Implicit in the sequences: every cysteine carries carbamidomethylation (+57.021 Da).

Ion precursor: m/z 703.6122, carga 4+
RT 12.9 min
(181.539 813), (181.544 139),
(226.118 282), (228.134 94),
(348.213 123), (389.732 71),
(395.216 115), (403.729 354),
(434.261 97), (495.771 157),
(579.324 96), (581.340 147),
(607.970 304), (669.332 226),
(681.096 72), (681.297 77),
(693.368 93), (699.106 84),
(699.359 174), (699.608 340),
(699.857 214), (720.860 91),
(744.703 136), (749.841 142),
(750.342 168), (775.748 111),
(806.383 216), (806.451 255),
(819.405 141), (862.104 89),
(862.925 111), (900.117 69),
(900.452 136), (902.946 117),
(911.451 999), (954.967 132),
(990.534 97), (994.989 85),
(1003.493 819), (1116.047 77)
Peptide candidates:
* LNKPQPQPSPLLSTHHTQEEDISSK, very likely
Modifications: none; Calculated mass: 2810.4199 Da; Error: -0.1 ppm; Taxon: Homo sapiens; Residues whose order the peaks leave open: P4-Q5, P6-Q7, S13-D21, I22-K25
Explained peaks: 911.451 = y16^2 | 1003.493 = y18^2 | 403.729 = b7^2 | 699.608 = prec-NH3^4 iso1 | 607.970 = y16^3 | 226.118 = int PQ | 806.451 = b7 | 669.332 = y18^3 | 806.383 = y14^2 | 699.857 = prec-NH3^4 iso2 | 699.359 = prec-NH3^4 | 750.342 = y13^2 iso1 | 495.771 = b9^2 | 581.340 = b5 | 749.841 = y13^2 | 819.405 = y22^3 | 900.452 = y24^3 iso1 | 954.967 = y17^2 | 902.946 = y16-NH3^2 | 395.216 = b7-NH3^2 | 862.925 = y15^2 | 434.261 = y4 | 990.534 = b9 | 228.134 = b2 | 862.104 = y23^3 | 994.989 = y18-NH3^2 | 699.106 = prec-H2O^4 | 1116.047 = y20^2 | 900.117 = y24^3

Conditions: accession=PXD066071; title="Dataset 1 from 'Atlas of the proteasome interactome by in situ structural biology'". The sample was prepared from Homo sapiens. The sample: treatment: in situ SDA crosslinking with UV; fraction: SEC fraction 6. The peptides result from digestion with trypsin. Spectra were acquired on Orbitrap Eclipse.